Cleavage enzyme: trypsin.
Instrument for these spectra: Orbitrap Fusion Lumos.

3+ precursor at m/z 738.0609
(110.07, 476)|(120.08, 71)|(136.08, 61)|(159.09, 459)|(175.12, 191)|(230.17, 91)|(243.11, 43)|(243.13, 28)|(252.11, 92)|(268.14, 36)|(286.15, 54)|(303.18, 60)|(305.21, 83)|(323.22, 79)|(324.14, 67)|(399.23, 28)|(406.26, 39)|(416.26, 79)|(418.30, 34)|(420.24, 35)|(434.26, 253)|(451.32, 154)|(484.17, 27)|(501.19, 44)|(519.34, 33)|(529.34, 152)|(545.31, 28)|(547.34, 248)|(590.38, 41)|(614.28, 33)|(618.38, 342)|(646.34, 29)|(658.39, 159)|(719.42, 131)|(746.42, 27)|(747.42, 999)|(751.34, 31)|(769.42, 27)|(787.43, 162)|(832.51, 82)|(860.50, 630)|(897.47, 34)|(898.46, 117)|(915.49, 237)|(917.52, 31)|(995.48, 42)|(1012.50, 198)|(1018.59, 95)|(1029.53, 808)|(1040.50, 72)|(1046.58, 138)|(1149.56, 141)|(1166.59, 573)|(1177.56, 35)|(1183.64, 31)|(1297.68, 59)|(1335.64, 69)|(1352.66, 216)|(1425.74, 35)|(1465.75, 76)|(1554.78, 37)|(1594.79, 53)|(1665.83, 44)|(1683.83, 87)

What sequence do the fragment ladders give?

Precursor record: m/z 738.0609 | charge 3+ | neutral mass 2211.161 Da.

y series | from C-terminus | start H2O + H+ (19.018):
y1 175.12: +156.10 = R
y2 303.18: +128.06 = Q
y3 416.26: +113.08 = L/I
y4 529.34: +113.08 = L/I
y5 658.39: +129.05 = E
y6 787.43: +129.04 = E
y7 915.49: +128.06 = Q
y8 1029.53: +114.04 = N
y9 1166.59: +137.06 = H
y10 1352.66: +186.07 = W
y11 1465.75: +113.09 = L/I
y12 1594.79: +129.04 = E
y13 1665.83: +71.04 = A
Intact peptide (MH+) less the final y ion: 546.34 = a gap that could be E + L/I, after taking off the terminal +304.21

b ions in order from the N-terminus, measured from a proton (1.007):
b1 434.26: +433.25 = E with the terminal +304.21
b2 547.34: +113.08 = L/I
b3 618.38: +71.04 = A
b4 747.42: +129.04 = E
b5 860.50: +113.08 = L/I
b6 1046.58: +186.08 = W
b7 1183.64: +137.06 = H
b8 1297.68: +114.04 = N
b9 1425.74: +128.06 = Q
b10 1554.78: +129.04 = E
b11 1683.83: +129.05 = E

Sequence matched: [+304.2071]-ELAELWHNQEELLQR (theoretical mass 2211.161 Da). The masses do not tell L from I, so that choice is not read from the ladders.

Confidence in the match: 0.99
Fragment ions:
175.12 y1
303.18 y2
416.26 y3
529.34 y4
658.39 y5
787.43 y6
915.49 y7
1029.53 y8
1166.59 y9
1352.66 y10
1465.75 y11
1594.79 y12
1665.83 y13
434.26 b1
547.34 b2
618.38 b3
747.42 b4
860.50 b5
1046.58 b6
1183.64 b7
1297.68 b8
1425.74 b9
1554.78 b10
1683.83 b11
286.15 y2-NH3
399.23 y3-NH3
769.42 y6-H2O
897.47 y7-H2O
898.46 y7-NH3
1012.50 y8-NH3
1149.56 y9-NH3
1335.64 y10-NH3
406.26 a1
519.34 a2
590.38 a3
719.42 a4
832.51 a5
1018.59 a6
243.11 int. NQ
243.13 int. EL
252.11 int. HN
324.14 int. WH
501.19 int. NQEE
110.07 immonium H
159.09 immonium W
305.21 cleaved tag